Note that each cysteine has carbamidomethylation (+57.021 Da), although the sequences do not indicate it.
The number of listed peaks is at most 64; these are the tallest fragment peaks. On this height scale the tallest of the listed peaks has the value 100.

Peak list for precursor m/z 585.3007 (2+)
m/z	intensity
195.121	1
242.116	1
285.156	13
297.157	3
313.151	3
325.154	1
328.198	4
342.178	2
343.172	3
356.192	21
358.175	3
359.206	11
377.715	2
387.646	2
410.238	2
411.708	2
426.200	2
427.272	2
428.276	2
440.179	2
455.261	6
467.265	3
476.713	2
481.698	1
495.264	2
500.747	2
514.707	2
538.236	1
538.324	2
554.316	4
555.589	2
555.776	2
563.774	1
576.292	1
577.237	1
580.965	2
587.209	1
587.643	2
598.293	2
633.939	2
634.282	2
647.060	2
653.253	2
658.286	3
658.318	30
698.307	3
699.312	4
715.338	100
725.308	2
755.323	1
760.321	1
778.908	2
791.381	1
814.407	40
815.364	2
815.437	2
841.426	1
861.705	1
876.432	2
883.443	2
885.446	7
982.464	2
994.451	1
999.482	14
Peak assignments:
ion	m/z
y3	359.206
y6	658.318
y7	715.338
y7^2	358.175
y8	814.407
y9	885.446
y10	999.482
b3	285.156
b4	356.192
b5	455.261
y3-17	342.178
y7-17	698.307
y10-17	982.464
b6-17	495.264
a4	328.198
precursor-18^2	576.292
internal GPS	242.116
Peptide: AVNAVGPSDPSR (99%)
Modified residues: none | Elemental formula: C48H80N16O18 | Theoretical neutral mass: 1168.5836 Da | Error: +2.7 ppm | Share of listed intensity explained: 74% | Cleavages seen: 6 of 11 | Precursor neutral mass: 1168.587 Da

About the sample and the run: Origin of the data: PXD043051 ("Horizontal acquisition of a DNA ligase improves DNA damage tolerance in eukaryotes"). Sampled organism(s): Adineta vaga. Sample details: material: whole animal soluble protein extract. enzyme=trypsin. The spectra were recorded on timsTOF Pro.